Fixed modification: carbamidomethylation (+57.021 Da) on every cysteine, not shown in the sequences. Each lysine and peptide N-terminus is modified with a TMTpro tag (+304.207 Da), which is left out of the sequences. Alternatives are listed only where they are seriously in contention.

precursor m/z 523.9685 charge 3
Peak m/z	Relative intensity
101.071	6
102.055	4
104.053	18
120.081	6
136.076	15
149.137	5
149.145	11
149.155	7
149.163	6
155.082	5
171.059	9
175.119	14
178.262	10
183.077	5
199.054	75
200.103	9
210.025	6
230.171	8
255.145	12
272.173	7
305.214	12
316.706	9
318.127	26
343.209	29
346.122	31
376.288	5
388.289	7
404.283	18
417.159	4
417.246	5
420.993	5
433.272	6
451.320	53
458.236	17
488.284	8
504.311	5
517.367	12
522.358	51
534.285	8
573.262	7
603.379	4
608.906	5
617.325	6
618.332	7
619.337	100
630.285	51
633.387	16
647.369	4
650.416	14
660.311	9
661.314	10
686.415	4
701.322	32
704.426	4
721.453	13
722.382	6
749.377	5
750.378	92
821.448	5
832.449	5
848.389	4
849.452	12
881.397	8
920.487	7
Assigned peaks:
451.320  y1 +K
522.358  y2 +A
650.416  y3 +Q
721.453  y4 +A
433.272  b2 +GA
504.311  b3 +A
619.337  b4 +D
750.378  b5 +M
849.452  b6 +V
920.487  b7 +A
633.387  y3-NH3
704.426  y4-NH3
722.382  a5
821.448  a6
200.103  int(AQ)
101.071  imm Q
104.053  imm M
305.214  tag ion
Top candidate: GAADMVAQAK 99%
Modified residues: only the fixed ones | Elemental formula: C55[13C]14H118N14[15N]4O20S | Share of listed intensity explained: 44% | Backbone bonds with an ion: 8 of 9 | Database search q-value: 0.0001 | Taxon: Mus musculus | Residues the ladder does not order: G1-A2

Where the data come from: Derived from Mus musculus. Enzyme used for proteolysis: trypsin. The measurements used Orbitrap Fusion Lumos as the mass spectrometer and HCD for fragmentation.